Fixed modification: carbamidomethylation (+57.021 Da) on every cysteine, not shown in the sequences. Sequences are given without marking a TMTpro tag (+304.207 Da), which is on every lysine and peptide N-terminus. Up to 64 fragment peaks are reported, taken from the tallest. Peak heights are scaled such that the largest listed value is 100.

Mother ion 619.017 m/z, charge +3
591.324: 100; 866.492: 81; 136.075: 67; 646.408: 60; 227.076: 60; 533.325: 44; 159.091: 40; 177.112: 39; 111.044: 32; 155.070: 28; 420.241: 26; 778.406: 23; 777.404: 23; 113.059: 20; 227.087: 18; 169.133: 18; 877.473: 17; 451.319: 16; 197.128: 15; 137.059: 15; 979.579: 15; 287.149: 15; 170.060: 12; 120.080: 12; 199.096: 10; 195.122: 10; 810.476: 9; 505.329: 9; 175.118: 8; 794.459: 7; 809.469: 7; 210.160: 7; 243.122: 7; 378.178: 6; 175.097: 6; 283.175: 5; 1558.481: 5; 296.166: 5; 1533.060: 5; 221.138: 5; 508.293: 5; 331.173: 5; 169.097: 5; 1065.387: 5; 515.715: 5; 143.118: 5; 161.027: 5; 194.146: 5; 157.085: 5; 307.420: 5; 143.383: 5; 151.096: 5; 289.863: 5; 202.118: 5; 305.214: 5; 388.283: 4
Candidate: DLIYGIVWPVYGR (confidence 99%)
PTMs: only the fixed ones; Matched intensity: 54%; Bond coverage: 9 of 12; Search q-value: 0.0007; Observed mass: 1854.029 Da; Order not fixed by the main ion series: P9-G12
Peak identities:
136.075,immonium Y
159.091,immonium W
169.133,int(PV-CO)
175.118,y1
197.128,int(PV)
296.166,y5++
305.214,cleaved tag
378.178,y3-NH3
420.241,b1
505.329,a2
533.325,b2
591.324,y5
646.408,b3
777.404,y6
809.469,b4
866.492,b5
979.579,b6

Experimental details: Digestion protease: trypsin. Instrument for these spectra: Orbitrap Exploris 480. These are deconvoluted peaks, so an ion of higher charge, the precursor included, can appear at its 1+ m/z.